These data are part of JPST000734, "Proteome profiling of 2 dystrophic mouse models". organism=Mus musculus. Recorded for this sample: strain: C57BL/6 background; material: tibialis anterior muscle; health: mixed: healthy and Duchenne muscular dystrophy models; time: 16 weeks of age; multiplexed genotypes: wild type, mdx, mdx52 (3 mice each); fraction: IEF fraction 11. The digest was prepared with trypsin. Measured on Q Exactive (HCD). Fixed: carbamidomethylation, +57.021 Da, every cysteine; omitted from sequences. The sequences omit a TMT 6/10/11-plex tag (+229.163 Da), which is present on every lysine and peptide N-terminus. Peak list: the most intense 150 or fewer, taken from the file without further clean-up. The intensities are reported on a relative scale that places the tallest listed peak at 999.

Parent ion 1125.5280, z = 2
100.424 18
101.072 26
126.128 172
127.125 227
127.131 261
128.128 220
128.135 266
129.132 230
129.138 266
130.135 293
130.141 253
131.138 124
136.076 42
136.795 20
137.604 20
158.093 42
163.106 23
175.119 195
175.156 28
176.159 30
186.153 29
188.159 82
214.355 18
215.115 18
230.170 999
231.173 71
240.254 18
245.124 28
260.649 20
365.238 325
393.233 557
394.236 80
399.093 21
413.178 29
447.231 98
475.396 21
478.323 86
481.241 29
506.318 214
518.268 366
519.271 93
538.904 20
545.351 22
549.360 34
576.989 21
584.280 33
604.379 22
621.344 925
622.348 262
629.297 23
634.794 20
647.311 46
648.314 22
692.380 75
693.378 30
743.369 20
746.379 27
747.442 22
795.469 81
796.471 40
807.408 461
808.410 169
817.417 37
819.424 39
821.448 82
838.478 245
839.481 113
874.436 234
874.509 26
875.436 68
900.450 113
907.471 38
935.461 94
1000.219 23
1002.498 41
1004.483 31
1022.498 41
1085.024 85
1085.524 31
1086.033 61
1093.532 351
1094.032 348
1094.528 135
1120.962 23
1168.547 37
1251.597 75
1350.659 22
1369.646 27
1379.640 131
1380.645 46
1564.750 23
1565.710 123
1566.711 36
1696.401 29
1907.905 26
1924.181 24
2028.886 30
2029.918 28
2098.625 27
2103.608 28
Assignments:
mz,ion
175.119,y1 +R
447.231,y4 +GQS
518.268,y5 +A
647.311,y6 +E
746.379,y7 +V
817.417,y8 +A
393.233,b1 +Y
506.318,b2 +L
621.344,b3 +D
692.380,b4 +A
807.408,b5 +D
935.461,b6 +Q
1022.498,b7 +S
158.093,y1-NH3
245.124,y2-NH3
629.297,y6-H2O
900.450,y9-CH4SO
1251.597,y12-CH4SO
1565.710,y15-CH4SO
1004.483,b7-H2O
1369.646,b10-CH4SO
365.238,a1
478.323,a2
907.471,a6
1093.532,p-CH4SO²⁺
101.072,immonium Q
136.076,immonium Y
230.170,cleaved tag
126.128,reporter ion
127.125,reporter ion
127.131,reporter ion
128.128,reporter ion
128.135,reporter ion
129.132,reporter ion
129.138,reporter ion
130.135,reporter ion
130.141,reporter ion
131.138,reporter ion
231.173,cleaved tag iso1
394.236,b1 iso1
519.271,y5 iso1
622.348,b3 iso1
648.314,y6 iso1
693.378,b4 iso1
808.410,b5 iso1
1094.032,p-CH4SO²⁺ iso1
1094.528,p-CH4SO²⁺ iso2
1566.711,y15-CH4SO iso1
Potential peptides: {"YLDADQSYTM[+15.9949]AVEAGQSR": 0.99}
Formula: C92[13C]4H149N24[15N]O35S; Calculated mass: 2249.0473 Da; Mass error: -2.6 ppm; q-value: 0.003; Source protein: Regulator of MON1-CCZ1 complex (Rmc1, Q8VC42); Protein positions: 423-440; Taxon: Mus musculus; Stretches of unproven order: Y8-M10, G15-S17